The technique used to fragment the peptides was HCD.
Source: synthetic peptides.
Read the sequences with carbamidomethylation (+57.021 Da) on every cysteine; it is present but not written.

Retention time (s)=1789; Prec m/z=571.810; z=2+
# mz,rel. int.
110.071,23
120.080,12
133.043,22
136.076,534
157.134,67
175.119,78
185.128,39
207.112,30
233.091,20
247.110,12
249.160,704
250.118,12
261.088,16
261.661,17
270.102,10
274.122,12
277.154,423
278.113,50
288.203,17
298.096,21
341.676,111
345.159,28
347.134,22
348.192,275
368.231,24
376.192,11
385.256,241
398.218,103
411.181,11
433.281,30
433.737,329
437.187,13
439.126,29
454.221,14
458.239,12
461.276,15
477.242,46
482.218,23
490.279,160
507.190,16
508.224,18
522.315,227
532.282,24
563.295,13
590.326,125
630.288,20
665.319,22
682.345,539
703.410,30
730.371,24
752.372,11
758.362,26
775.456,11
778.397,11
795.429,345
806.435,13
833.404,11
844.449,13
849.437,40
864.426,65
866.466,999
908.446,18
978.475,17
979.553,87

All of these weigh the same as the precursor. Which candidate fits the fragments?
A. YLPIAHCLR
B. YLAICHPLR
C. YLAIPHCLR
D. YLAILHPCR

Answer: B
b and y ion matches: 8 for A, 17 for B, 13 for C and 12 for D.

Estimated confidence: near certain, 99%
Peak identities: 110.071 -> Imm-H, 133.043 -> Imm-C(cam), 136.076 -> Imm-Y, 157.134 -> internal LA-CO, 175.119 -> y(1), 185.128 -> internal LA, 249.160 -> a(2), 261.661 -> y(4)++, 270.102 -> internal CH-CO, 274.122 -> internal IC, 277.154 -> b(2), 288.203 -> y(2), 298.096 -> internal CH, 341.676 -> y(5)++, 345.159 -> internal AIC, 348.192 -> b(3), 368.231 -> y(3)-NH3, 385.256 -> y(3), 398.218 -> y(6)++, 411.181 -> internal ICH, 433.281 -> a(4), 433.737 -> y(7)++, 461.276 -> b(4), 482.218 -> internal AICH, 490.279 -> y(8)++, 522.315 -> y(4), 563.295 -> precursor-NH3++, 665.319 -> y(5)-NH3, 682.345 -> y(5), 730.371 -> a(6), 758.362 -> b(6), 778.397 -> y(6)-NH3, 795.429 -> y(6), 849.437 -> y(7)-NH3, 866.466 -> y(7), 979.553 -> y(8)